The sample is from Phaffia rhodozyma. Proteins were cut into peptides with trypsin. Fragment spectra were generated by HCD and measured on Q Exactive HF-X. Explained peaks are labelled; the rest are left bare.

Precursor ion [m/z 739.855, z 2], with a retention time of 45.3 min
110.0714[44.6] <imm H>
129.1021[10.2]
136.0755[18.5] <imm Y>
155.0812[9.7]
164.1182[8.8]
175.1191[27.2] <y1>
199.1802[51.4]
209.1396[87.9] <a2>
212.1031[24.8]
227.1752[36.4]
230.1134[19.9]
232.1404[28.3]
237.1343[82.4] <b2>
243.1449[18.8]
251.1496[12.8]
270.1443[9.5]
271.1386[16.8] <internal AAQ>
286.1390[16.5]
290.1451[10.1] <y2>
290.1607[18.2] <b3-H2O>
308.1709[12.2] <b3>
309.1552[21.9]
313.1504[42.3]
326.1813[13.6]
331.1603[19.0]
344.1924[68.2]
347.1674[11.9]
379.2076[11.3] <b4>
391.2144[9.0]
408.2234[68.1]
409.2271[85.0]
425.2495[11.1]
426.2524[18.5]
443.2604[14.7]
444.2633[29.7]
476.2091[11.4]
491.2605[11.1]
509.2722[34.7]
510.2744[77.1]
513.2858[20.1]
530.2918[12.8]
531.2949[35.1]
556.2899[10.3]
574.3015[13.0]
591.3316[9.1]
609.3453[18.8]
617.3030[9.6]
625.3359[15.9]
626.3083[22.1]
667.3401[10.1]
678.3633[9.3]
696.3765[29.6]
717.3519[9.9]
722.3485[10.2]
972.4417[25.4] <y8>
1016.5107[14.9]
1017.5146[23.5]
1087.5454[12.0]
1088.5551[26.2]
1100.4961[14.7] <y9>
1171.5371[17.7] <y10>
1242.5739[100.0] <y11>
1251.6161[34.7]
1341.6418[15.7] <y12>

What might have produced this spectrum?
HVAAQGYGYLEDR (99%)

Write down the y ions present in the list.
y1, y2, y8, y9, y10, y11 and y12.